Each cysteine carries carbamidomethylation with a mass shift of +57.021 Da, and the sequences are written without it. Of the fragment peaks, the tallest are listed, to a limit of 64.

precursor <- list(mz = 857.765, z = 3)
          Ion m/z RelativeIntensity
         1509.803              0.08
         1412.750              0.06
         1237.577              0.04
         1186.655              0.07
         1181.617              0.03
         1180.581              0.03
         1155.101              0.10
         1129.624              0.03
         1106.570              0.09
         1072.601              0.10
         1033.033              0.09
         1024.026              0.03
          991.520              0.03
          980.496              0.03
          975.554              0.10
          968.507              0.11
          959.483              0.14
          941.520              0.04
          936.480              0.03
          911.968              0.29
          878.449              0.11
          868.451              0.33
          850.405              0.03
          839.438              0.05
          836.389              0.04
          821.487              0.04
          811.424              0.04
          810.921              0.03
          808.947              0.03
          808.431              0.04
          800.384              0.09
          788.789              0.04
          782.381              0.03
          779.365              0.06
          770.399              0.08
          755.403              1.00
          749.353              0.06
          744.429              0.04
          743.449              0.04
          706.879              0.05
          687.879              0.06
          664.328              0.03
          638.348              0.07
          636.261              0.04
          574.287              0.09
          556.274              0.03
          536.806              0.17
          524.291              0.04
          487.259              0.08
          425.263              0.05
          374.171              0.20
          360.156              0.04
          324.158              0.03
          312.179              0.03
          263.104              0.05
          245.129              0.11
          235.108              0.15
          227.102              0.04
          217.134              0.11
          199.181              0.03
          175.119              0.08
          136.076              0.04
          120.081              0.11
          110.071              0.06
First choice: DFPFELSPEPPEGGPPGPWILHR
Estimated probability: 99%
Mods: none | Chemical formula: C122H171N29O33 | Calculated mass: 2570.2594 Da | Explained intensity: 78% | Cleavages seen: 16 of 22 | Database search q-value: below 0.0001 | From protein: N-terminal kinase-like protein (Scyl1, Q9EQC5) | Taxon: Mus musculus | Neutral mass: 2570.273 Da
Interpreted peaks:
y14^2: 755.403
y16^2: 868.451
y17^2: 911.968
internal PFE: 374.171
y9^2: 536.806
a2: 235.108
y18^2: 968.507
imm. F: 120.081
internal FP-CO: 217.134
internal FP: 245.129
y8: 975.554
y21^2: 1155.101
y9: 1072.601
internal PFELS: 574.287
y19^2: 1033.033
y20^2: 1106.570
y14: 1509.803
y21^3: 770.399
internal PFEL: 487.259
y1: 175.119
y11: 1186.655
b6: 749.353
y13: 1412.750
imm. H: 110.071
y13^2: 706.879
b2: 263.104
y3: 425.263
y6: 821.487
b3: 360.156
b5: 636.261
y15-H2O^2+i: 811.424
internal PE: 227.102
b7: 836.389
internal PEP: 324.158
y19-H2O^2: 1024.026
y2: 312.179
y10: 1129.624
y15-H2O^2: 810.921

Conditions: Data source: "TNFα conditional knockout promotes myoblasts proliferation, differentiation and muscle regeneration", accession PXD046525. The sample was sourced from Mus musculus. Sample conditions: material: primary myoblasts; genotype: floxed control (Tnf flox); time: 2 days differentiation; extract: cytoplasmic protein fraction. The protease here was trypsin. Spectra were recorded on Orbitrap Exploris 480 using HCD fragmentation.